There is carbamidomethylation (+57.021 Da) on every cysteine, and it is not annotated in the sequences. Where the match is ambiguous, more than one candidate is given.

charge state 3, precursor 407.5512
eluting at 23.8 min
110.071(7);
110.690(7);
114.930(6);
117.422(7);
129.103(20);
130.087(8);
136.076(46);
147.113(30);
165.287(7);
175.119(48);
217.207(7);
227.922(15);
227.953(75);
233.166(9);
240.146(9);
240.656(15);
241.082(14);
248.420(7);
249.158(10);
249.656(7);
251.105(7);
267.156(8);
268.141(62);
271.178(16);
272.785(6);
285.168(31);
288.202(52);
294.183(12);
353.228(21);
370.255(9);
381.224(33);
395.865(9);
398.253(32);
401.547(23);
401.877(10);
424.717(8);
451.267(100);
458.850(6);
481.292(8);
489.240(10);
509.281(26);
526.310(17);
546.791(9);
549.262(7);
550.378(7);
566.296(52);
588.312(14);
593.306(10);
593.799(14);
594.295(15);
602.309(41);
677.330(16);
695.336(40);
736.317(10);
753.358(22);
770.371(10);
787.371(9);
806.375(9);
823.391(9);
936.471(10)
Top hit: QRIQEDYLR (confident, 99%)
Chemical formula: C52H85N17O17
Matched intensity: 60%
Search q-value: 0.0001
Measured neutral mass: 1219.632 Da
Stretches of unproven order: none
Peaks accounted for:
immonium Y	136.076
y1	175.119
b2-H2O	267.156
b2-NH3	268.141
y2-NH3	271.178
b2	285.168
y2	288.202
a3	370.255
b3-NH3	381.224
b3	398.253
precursor-H2O+++	401.547
precursor-NH3+++	401.877
y3	451.267
b4-NH3	509.281
b4	526.310
y8++	546.791
y4-NH3	549.262
y4	566.296
y5-H2O	677.330
y5	695.336
b6-NH3	753.358
b6	770.371
y6-NH3	806.375
y6	823.391
y7	936.471

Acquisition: Species listed for the study: Mus musculus and Heterocephalus glaber. Conditions of this sample: extract: in-gel tryptic digest. Enzyme used for proteolysis: trypsin. Instrument: Orbitrap Exploris 480, HCD.